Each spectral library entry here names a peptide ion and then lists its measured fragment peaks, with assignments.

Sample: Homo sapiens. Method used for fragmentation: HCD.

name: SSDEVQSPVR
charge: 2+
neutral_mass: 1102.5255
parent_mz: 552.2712
mass | Intensity | Ion
--- | --- | ---
129.066 | 8 | 
129.102 | 8 | 
135.505 | 3 | 
147.076 | 10 | a2
147.438 | 3 | 
157.061 | 6 | b2-H2O
167.482 | 3 | 
175.071 | 24 | b2
175.119 | 11 | y1
245.077 | 26 | internal-DE
249.885 | 4 | 
272.088 | 20 | b3-H2O
290.099 | 9 | b3
344.147 | 11 | internal-DEV
371.241 | 30 | y3
389.189 | 5 | 
401.131 | 8 | b4-H2O
419.143 | 22 | b4
458.273 | 69 | y4
490.219 | 7 | 
500.198 | 6 | b5-H2O
518.216 | 10 | b5
568.326 | 7 | y5-H2O
586.332 | 100 | y5
603.345 | 6 | 
604.674 | 5 | 
630.832 | 6 | 
685.400 | 44 | y6
814.443 | 18 | y7
929.464 | 23 | y8
//
ID confidence: 99%

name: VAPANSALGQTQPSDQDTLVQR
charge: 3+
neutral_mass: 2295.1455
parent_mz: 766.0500
mass | Intensity | Ion
--- | --- | ---
141.102 | 7 | 
143.118 | 13 | a2
153.387 | 5 | 
171.113 | 7 | b2
175.119 | 13 | y1
186.087 | 11 | internal-AN
191.215 | 6 | 
230.113 | 10 | internal-QT
241.129 | 7 | 
269.123 | 10 | 
282.106 | 9 | 
283.139 | 34 | internal-PAN
294.986 | 7 | 
303.177 | 29 | y2
318.734 | 7 | 
360.122 | 10 | 
402.244 | 31 | y3
433.917 | 31 | 
441.208 | 9 | internal-PANSA
515.327 | 11 | y4
537.263 | 9 | 
554.292 | 31 | internal-PANSAL
579.791 | 47 | y10++
594.288 | 13 | b7-NH3
616.379 | 41 | y5
622.765 | 14 | 
626.526 | 9 | 
731.401 | 12 | y6
739.372 | 16 | 
842.428 | 10 | y7-NH3
859.462 | 15 | y7
974.491 | 17 | y8
1061.520 | 31 | y9
1083.786 | 10 | 
1158.561 | 100 | y10
//
ID confidence: 99%

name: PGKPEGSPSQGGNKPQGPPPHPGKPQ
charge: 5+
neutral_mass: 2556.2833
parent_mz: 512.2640
mass | Intensity | Ion
--- | --- | ---
110.071 | 10 | imm H
129.102 | 18 | 
226.119 | 7 | y2-H2O
244.129 | 13 | y2
263.653 | 50 | y5++
283.176 | 21 | b3
313.169 | 10 | 
318.164 | 13 | b7-H2O++
327.167 | 11 | b7++
366.688 | 11 | b8-H2O++
371.157 | 8 | internal-PEGS
375.693 | 19 | b8++
410.202 | 7 | b9-H2O++
412.886 | 12 | y12+++
419.209 | 25 | b9++
426.475 | 10 | 
427.721 | 9 | 
430.980 | 7 | 
472.741 | 9 | 
472.992 | 16 | 
474.233 | 13 | b10-H2O++
476.999 | 94 | 
477.249 | 100 | internal-PQGPP
477.758 | 12 | y9++
483.236 | 13 | b10++
501.758 | 10 | 
502.000 | 7 | 
505.256 | 25 | 
505.459 | 15 | 
505.657 | 7 | 
506.278 | 7 | y10++
508.661 | 45 | precursor-H2O^5
508.758 | 10 | 
508.862 | 83 | precursor-NH3^5
509.060 | 68 | precursor-NH3^5 isotope
509.262 | 29 | precursor-NH3^5 2nd isotope
526.299 | 68 | y5
529.597 | 7 | 
531.615 | 98 | y16+++
534.276 | 9 | 
535.265 | 20 | b17+++
535.600 | 25 | b17+++ isotope
567.625 | 7 | b18+++
568.295 | 16 | 
568.626 | 45 | 
569.783 | 8 | 
574.301 | 39 | y17+++
597.636 | 10 | 
598.309 | 9 | 
599.962 | 9 | b19+++
603.312 | 49 | y18+++
615.816 | 12 | 
616.064 | 14 | 
618.828 | 32 | y12++
629.991 | 7 | 
635.314 | 14 | b7-H2O
635.661 | 30 | y19+++
653.324 | 52 | b7
669.347 | 9 | 
678.007 | 10 | b21+++
759.053 | 9 | y23+++
759.373 | 7 | 
796.915 | 10 | y16++
837.415 | 7 | b9
//
ID confidence: 99%

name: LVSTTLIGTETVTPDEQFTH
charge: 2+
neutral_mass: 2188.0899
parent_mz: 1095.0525
mass | Intensity | Ion
--- | --- | ---
156.078 | 9 | y1
185.166 | 8 | a2
204.087 | 5 | 
213.160 | 6 | b2
227.176 | 4 | internal-LI
254.116 | 5 | 
272.125 | 8 | 
385.209 | 11 | 
400.414 | 6 | 
403.217 | 12 | internal-STTL
427.296 | 5 | 
466.264 | 10 | 
470.185 | 8 | internal-PDEQ
480.282 | 8 | 
484.276 | 8 | b5-H2O
498.292 | 23 | 
502.285 | 11 | b5
507.148 | 6 | 
516.305 | 34 | 
522.824 | 6 | 
552.342 | 7 | 
552.493 | 6 | 
570.349 | 7 | 
579.347 | 10 | 
582.031 | 6 | 
597.359 | 23 | b6-H2O
611.374 | 8 | 
615.371 | 21 | b6
617.264 | 8 | 
629.390 | 7 | 
643.285 | 8 | y5-H2O
661.291 | 20 | y5
700.288 | 6 | 
718.308 | 10 | 
728.452 | 9 | b7
873.371 | 92 | y7
974.422 | 88 | y8
986.517 | 7 | 
1073.486 | 25 | y9
1174.534 | 41 | y10
1203.612 | 9 | 
1303.581 | 24 | y11
1404.633 | 24 | y12
1443.640 | 22 | y13-H2O
1444.630 | 30 | y13-NH3
1461.646 | 100 | y13
1463.671 | 34 | 
1574.728 | 49 | y14
1689.810 | 8 | 
//
ID confidence: 99%

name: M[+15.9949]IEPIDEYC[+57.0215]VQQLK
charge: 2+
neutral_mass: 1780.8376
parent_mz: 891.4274
mass | Intensity | Ion
--- | --- | ---
110.072 | 25 | 
120.081 | 19 | 
129.102 | 14 | y1-H2O
130.087 | 8 | y1-NH3
136.076 | 20 | imm Y
137.104 | 6 | 
137.117 | 10 | 
141.102 | 9 | 
143.118 | 6 | 
147.113 | 15 | y1
155.127 | 9 | 
169.134 | 29 | 
171.114 | 5 | 
173.128 | 9 | 
175.119 | 9 | 
181.097 | 6 | 
183.150 | 22 | internal-PI-CO
185.129 | 10 | 
187.144 | 5 | 
197.129 | 30 | b2-CH4SO
201.124 | 10 | internal-ID-CO
211.145 | 8 | internal-PI
215.139 | 6 | 
221.103 | 12 | 
227.103 | 7 | internal-EP
229.119 | 6 | internal-ID
233.132 | 85 | a2
261.127 | 100 | b2
274.120 | 10 | 
285.102 | 11 | 
298.141 | 11 | 
308.162 | 6 | 
326.172 | 38 | b3-CH4SO
372.159 | 8 | b3-H2O
388.256 | 8 | y3
390.170 | 94 | b3
392.170 | 6 | 
437.201 | 6 | 
499.289 | 6 | y4-NH3
516.314 | 13 | y4
577.298 | 6 | 
615.382 | 6 | y5
630.785 | 6 | 
666.305 | 8 | 
696.844 | 11 | y11++
697.353 | 12 | 
729.314 | 6 | 
775.414 | 13 | y6
811.878 | 5 | 
859.921 | 11 | 
938.485 | 11 | y7
977.472 | 5 | 
1046.518 | 6 | 
1054.530 | 6 | 
1055.533 | 7 | 
1056.511 | 5 | 
1067.524 | 9 | y8
1068.512 | 7 | 
1136.544 | 5 | 
1182.546 | 18 | y9
1184.530 | 7 | 
1296.609 | 6 | 
1392.687 | 45 | y11
1521.707 | 8 | 
//
ID confidence: 99%